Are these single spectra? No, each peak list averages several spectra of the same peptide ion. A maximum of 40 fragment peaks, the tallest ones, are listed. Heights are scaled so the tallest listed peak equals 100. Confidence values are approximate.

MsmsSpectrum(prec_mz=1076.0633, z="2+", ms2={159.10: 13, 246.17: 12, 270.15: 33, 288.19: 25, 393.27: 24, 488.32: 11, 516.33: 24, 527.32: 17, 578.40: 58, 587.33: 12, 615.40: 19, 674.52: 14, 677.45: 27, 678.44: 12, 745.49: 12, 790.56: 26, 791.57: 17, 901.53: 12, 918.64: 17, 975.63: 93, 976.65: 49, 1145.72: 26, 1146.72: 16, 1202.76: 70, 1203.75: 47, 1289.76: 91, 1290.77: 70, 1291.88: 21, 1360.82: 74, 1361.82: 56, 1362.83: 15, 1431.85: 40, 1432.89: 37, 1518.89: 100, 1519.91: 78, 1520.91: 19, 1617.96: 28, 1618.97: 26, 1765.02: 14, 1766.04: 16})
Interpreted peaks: 246.17: y2 +AR, 393.27: y3 +F, 578.40: y5 +GQ, 677.45: y6 +V, 790.56: y7 +L, 918.64: y8 +Q, 975.63: y9 +G, 1145.72: y11 +AV, 1202.76: y12 +G, 1289.76: y13 +S, 1360.82: y14 +A, 1431.85: y15 +A, 1518.89: y16 +S, 1617.96: y17 +V, 1765.02: y18 +F, 288.19: b3 +GET, 901.53: y8-NH3, 270.15: b3-H2O, 516.33: b5-H2O, 615.40: b6-H2O, 159.10: a2, 678.44: y6 13C, 976.65: y9 13C, 1146.72: y11 13C, 1203.75: y12 13C, 1290.77: y13 13C, 1432.89: y15 13C, 1519.91: y16 13C, 1618.97: y17 13C, 1766.04: y18 13C
Best candidate: GETVFVSAASGAVGQLVGQFAR
Conf.: 99%
Other candidates: none found
PTMs: none | Bond coverage: 16 of 21

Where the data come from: The analysed material came from Zea mays. How were the ions fragmented? By HCD. The fragment scans are low resolution (about ±0.5 m/z).